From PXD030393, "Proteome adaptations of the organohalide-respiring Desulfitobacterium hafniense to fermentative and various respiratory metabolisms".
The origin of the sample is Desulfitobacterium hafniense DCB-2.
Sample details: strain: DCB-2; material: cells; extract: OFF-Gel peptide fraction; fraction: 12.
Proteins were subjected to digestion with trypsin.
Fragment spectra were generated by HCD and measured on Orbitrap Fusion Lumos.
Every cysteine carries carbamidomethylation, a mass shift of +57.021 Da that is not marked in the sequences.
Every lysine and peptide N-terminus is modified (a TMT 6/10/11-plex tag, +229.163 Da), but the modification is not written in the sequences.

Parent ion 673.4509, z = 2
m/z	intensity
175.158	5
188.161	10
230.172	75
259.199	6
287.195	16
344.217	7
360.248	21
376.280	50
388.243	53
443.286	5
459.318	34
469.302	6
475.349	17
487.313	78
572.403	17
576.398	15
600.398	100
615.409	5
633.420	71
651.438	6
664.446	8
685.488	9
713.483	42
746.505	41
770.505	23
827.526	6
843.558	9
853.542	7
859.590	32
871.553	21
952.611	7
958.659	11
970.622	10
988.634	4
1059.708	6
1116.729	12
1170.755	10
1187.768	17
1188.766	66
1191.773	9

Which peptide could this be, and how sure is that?
1. GTVLIGTVK	firm, 99%

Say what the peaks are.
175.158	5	none
188.161	10	none
230.172	75	tag ion
259.199	6	a1
287.195	16	b1
344.217	7	none
360.248	21	a2
376.280	50	y1
388.243	53	b2
443.286	5	none
459.318	34	a3
469.302	6	b3-H2O
475.349	17	y2
487.313	78	b3
572.403	17	a4
576.398	15	y3
600.398	100	b4
615.409	5	y4-H2O
633.420	71	y4
651.438	6	none
664.446	8	precursor-H2O++
685.488	9	a5
713.483	42	b5
746.505	41	y5
770.505	23	b6
827.526	6	none
843.558	9	a7
853.542	7	b7-H2O
859.590	32	y6
871.553	21	b7
952.611	7	b8-H2O
958.659	11	y7
970.622	10	b8
988.634	4	none
1059.708	6	y8
1116.729	12	none
1170.755	10	none
1187.768	17	none
1188.766	66	none
1191.773	9	none

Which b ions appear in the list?
b1, b2, b3, b4, b5, b6, b7 and b8.